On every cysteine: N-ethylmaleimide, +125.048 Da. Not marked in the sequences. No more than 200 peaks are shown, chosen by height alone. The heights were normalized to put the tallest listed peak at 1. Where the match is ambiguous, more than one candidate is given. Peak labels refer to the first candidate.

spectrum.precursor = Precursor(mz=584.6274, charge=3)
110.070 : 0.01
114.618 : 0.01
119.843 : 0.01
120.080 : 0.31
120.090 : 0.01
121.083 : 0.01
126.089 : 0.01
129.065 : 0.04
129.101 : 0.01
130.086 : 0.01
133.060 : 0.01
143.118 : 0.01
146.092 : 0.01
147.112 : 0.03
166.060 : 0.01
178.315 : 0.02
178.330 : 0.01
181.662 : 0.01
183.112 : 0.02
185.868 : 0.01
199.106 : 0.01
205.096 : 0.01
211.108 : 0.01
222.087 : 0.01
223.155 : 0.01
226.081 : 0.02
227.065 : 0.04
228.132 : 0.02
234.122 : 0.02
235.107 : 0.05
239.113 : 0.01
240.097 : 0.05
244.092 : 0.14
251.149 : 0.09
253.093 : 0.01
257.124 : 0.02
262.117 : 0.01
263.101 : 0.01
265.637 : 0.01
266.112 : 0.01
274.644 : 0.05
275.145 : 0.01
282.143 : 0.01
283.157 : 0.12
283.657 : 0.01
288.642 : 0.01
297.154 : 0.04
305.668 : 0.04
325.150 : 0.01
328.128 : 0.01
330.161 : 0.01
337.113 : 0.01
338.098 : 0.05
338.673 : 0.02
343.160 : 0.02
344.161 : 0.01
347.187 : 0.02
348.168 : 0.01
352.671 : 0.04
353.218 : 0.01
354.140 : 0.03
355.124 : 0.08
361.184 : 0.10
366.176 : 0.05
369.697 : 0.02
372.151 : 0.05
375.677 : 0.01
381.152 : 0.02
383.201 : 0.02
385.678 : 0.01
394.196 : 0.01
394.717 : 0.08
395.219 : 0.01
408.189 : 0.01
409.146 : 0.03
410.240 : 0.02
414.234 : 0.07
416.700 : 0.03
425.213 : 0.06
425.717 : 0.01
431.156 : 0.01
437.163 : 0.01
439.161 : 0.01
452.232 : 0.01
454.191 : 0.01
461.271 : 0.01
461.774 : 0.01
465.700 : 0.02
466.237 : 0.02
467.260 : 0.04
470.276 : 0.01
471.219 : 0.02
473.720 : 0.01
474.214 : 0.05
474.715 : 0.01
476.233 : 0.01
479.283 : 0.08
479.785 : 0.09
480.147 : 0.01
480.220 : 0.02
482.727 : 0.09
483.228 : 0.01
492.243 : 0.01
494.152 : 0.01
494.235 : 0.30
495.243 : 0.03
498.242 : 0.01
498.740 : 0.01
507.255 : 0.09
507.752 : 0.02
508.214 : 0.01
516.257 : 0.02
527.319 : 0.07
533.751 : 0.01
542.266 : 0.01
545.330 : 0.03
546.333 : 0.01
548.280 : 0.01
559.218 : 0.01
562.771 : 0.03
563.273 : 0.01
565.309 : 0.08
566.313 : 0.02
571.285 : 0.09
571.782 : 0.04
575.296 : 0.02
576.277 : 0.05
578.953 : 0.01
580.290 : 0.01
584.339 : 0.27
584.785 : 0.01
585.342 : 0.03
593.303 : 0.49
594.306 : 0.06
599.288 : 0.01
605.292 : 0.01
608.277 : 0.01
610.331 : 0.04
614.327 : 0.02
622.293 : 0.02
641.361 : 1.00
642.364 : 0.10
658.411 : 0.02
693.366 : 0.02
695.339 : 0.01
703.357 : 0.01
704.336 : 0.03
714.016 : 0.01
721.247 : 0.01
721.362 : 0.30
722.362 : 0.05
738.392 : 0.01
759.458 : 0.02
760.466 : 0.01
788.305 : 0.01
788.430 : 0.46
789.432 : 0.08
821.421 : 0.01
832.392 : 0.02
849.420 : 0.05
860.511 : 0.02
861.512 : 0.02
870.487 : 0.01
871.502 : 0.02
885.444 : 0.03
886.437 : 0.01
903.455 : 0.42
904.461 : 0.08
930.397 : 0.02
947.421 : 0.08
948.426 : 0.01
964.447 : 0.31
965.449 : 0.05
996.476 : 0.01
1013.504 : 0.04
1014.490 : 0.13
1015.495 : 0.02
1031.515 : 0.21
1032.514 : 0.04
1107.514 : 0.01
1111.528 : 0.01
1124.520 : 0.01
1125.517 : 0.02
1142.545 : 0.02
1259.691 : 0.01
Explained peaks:
m/z 147.11: y1+ +K
m/z 414.23: y4+ +D[-18.0106]GL
m/z 527.32: y5+ +L
m/z 641.36: y7+ +GG
m/z 788.43: y8+ +F
m/z 394.72: y8++
m/z 903.46: y9+ +D
m/z 452.23: y9++
m/z 1031.52: y10+ +Q
m/z 516.26: y10++
m/z 580.29: y11++ +Q
m/z 251.15: b2+ +LH
m/z 366.18: b3+ +D
m/z 494.24: b4+ +Q
m/z 593.30: b5+ +V
m/z 297.15: b5++
m/z 721.36: b6+ +Q
m/z 361.18: b6++
m/z 849.42: b7+ +Q
m/z 425.21: b7++
m/z 964.45: b8+ +D
m/z 482.73: b8++
m/z 129.10: y1-H2O+
m/z 130.09: y1-NH3+
m/z 199.11: y4-NH3++
m/z 885.44: y9-H2O+
m/z 1013.50: y10-H2O+
m/z 1014.49: y10-NH3+
m/z 507.26: y10-H2O++
m/z 1142.55: y11-NH3+
m/z 571.29: y11-H2O++
m/z 348.17: b3-H2O+
m/z 575.30: b5-H2O+
m/z 576.28: b5-NH3+
m/z 288.64: b5-NH3++
m/z 703.36: b6-H2O+
m/z 704.34: b6-NH3+
m/z 352.67: b6-NH3++
m/z 832.39: b7-NH3+
m/z 416.70: b7-NH3++
m/z 947.42: b8-NH3+
m/z 473.72: b8-H2O++
m/z 474.21: b8-NH3++
m/z 223.16: a2+
m/z 466.24: a4+
m/z 565.31: a5+
m/z 693.37: a6+
m/z 821.42: a7+
m/z 578.95: prec-NH3+++
m/z 183.11: int LD[-18.0106]-CO
m/z 205.10: int FG
m/z 211.11: int LD[-18.0106]
m/z 228.13: int QV
m/z 235.11: int DF-CO
m/z 244.09: int DQ
m/z 253.09: int HD
m/z 257.12: int QQ
m/z 262.12: int FGG
m/z 263.10: int DF
m/z 325.15: int GGLD[-18.0106]
m/z 343.16: int DQV
m/z 372.15: int QQD
m/z 381.15: int HDQ
m/z 471.22: int DQVQ
m/z 480.22: int HDQV
m/z 110.07: immonium H
m/z 120.08: immonium F
m/z 121.08: immonium F M+1
m/z 344.16: int DQV M+1
m/z 395.22: y8++ M+1
m/z 425.72: b7++ M+1
m/z 474.72: b8-NH3++ M+1
m/z 483.23: b8++ M+1
m/z 495.24: b4+ M+1
m/z 566.31: a5+ M+1
m/z 571.78: y11-H2O++ M+1
m/z 594.31: b5+ M+1
m/z 642.36: y7+ M+1
m/z 722.36: b6+ M+1
m/z 789.43: y8+ M+1
m/z 904.46: y9+ M+1
m/z 948.43: b8-NH3+ M+1
m/z 965.45: b8+ M+1
m/z 1015.50: y10-NH3+ M+1
m/z 1032.51: y10+ M+1
Candidates:
  LHDQVQQDFGGLD[-18.0106]GLK: good
Modifications: dehydration on D13; Monoisotopic mass: 1750.8638 Da; Mass error: -2.0 ppm; Cleavages seen: 11 of 15; Precursor neutral mass: 1750.860 Da

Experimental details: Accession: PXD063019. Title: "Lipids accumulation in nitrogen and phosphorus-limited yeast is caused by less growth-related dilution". The study covers Yarrowia lipolytica and Rhodotorula toruloides. The enzyme used for digestion was trypsin. How were the ions fragmented? By HCD.